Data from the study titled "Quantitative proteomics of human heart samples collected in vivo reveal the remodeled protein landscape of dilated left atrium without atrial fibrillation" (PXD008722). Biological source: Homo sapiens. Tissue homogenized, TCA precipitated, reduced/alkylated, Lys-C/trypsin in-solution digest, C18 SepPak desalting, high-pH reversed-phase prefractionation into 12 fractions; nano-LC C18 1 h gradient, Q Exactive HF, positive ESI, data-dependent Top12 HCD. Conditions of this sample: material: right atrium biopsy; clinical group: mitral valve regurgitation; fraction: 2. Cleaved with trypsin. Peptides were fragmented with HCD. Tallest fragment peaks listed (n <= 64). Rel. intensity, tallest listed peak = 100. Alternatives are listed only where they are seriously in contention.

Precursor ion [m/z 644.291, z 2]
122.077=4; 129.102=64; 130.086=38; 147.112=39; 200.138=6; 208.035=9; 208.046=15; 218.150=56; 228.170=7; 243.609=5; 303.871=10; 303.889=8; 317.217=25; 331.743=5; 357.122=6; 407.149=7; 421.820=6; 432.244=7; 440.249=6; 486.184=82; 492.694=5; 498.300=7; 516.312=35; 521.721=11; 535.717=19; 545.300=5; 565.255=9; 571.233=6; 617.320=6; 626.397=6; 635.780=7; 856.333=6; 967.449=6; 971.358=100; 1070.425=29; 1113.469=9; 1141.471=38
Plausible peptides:
1. SAHRDC(cam)EDVAK: confident, 99%
Mods: carbamidomethylation on C6 | Explained intensity: 77% | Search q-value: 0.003 | From protein: Armadillo repeat-containing protein 6 (ARMC6, Q6NXE6) | Organism: Homo sapiens
Annotated peaks:
mz,ion
129.102,y1-H2O
130.086,y1-NH3
147.112,y1
200.138,y2-H2O
218.150,y2
317.217,y3
432.244,y4
486.184,b8^2+
535.717,b9^2+
565.255,y9^2+
571.233,b10^2+
635.780,precursor-NH3^2+
856.333,b7
971.358,b8
1070.425,b9
1113.469,a10
1141.471,b10